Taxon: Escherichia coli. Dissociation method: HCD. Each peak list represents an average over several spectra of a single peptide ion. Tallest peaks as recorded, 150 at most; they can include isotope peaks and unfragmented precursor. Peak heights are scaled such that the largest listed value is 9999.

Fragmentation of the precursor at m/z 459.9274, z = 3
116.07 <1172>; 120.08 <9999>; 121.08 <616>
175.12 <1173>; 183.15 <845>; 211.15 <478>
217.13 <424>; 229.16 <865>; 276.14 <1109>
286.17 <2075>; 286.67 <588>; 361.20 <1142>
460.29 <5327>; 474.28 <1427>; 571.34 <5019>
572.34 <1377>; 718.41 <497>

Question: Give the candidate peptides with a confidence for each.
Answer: FQLSLAFPLWR
Chance of being right: 0.99

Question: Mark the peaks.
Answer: Imm-F at 120.08 | Imm-F isotope at 121.08 | y1 at 175.12 | PL-CO internal at 183.15 | PL internal at 211.15 | b2 at 276.14 | y4^2 at 286.17 | y4^2 isotope at 286.67 | y2 at 361.20 | y3 at 474.28 | y4 at 571.34 | y4 isotope at 572.34 | y5 at 718.41

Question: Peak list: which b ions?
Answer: b2.

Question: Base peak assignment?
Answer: Peak m/z 120.08 -> Imm-F: the immonium ion of phenylalanine.

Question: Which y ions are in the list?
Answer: y1, y2, y3, y4 and y5.